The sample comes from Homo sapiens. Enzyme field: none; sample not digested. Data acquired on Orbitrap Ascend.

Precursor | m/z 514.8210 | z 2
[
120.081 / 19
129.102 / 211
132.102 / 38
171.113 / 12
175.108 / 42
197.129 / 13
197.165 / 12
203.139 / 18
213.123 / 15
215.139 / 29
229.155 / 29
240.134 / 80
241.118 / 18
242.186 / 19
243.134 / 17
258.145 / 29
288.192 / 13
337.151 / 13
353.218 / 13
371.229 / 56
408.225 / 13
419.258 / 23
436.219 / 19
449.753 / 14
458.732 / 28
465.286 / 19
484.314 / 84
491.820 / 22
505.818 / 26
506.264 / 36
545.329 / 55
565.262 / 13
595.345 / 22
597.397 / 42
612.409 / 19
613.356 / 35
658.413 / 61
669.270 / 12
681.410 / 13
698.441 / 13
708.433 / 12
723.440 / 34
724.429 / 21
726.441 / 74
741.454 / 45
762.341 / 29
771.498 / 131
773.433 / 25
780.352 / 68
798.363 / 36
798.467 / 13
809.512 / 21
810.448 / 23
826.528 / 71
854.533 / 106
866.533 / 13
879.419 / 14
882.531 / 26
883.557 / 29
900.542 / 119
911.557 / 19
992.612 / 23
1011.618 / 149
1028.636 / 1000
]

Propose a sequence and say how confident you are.
KEILKEIGV
Conf.: almost certain

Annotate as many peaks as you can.
175.108 (y(2)); 288.192 (y(3)); 545.329 (y(5)); 658.413 (y(6)); 771.498 (y(7)); 900.542 (y(8)); 258.145 (b(2)); 371.229 (b(3)); 484.314 (b(4)); 612.409 (b(5)); 741.454 (b(6)); 854.533 (b(7)); 911.557 (b(8)); 882.531 (y(8)-H2O); 240.134 (b(2)-H2O); 241.118 (b(2)-NH3); 353.218 (b(3)-H2O); 723.440 (b(6)-H2O); 724.429 (b(6)-NH3); 419.258 (b(7)-NH3^2); 883.557 (a(8)); 505.818 (parent-H2O^2); 1028.636 (parent)

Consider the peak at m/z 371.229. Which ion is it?
The peak at m/z 371.229 is the ion b(3), which here means the first 3 residues (KEI), charge 1+.

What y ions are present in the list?
y2, y3, y5, y6, y7 and y8.

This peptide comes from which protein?
General transcription factor IIF subunit 2 (GTF2F2, P13984), residues 214 to 222.

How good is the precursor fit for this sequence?
Referenced to the computed m/z of 514.8211, the error is -0.3 ppm.